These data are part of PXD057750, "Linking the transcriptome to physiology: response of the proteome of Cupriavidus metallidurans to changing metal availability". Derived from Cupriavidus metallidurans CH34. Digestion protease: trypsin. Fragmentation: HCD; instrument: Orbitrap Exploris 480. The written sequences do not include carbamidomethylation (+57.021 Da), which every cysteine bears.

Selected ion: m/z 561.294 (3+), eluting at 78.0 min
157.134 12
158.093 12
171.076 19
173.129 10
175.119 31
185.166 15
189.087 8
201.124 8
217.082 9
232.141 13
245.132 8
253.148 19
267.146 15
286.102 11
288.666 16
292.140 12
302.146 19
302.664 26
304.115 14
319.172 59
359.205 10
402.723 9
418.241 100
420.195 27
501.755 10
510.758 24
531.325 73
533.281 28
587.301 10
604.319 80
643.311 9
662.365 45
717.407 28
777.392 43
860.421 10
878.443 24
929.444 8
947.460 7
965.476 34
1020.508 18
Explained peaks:
  175.12 y1 +R
  232.14 y2 +G
  319.17 y3 +S
  418.24 y4 +V
  531.33 y5 +L
  662.37 y6 +M
  777.39 y7 +D
  878.44 y8 +T
  965.48 y9 +S
  292.14 b3 +PGH
  420.20 b4 +Q
  533.28 b5 +L
  267.15 b5(2+)
  604.32 b6 +A
  302.66 b6(2+)
  717.41 b7 +I
  359.21 b7(2+)
  402.72 b8(2+) +S
  1020.51 b10 +TD
  510.76 b10(2+)
  158.09 y1-NH3
  302.15 y3-NH3
  860.42 y8-H2O
  947.46 y9-H2O
  501.76 b10-H2O(2+)
  171.08 internal-ST-H2O
  173.13 internal-IS-CO
  189.09 internal-ST
  201.12 internal-IS
  217.08 internal-TD
  245.13 internal-ML
  286.10 internal-STD-H2O
  304.12 internal-STD
Leading candidate: PGHQLAISTDMLVSGR
Confidence in the match: 0.99
Other contenders: n/a
PTMs: none
Matched intensity: 91%
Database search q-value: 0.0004
Protein: Thiamine-monophosphate kinase (thiL, Q1LIV7)
Protein positions: 40-55
Organism: Cupriavidus metallidurans
Observed mass: 1680.860 Da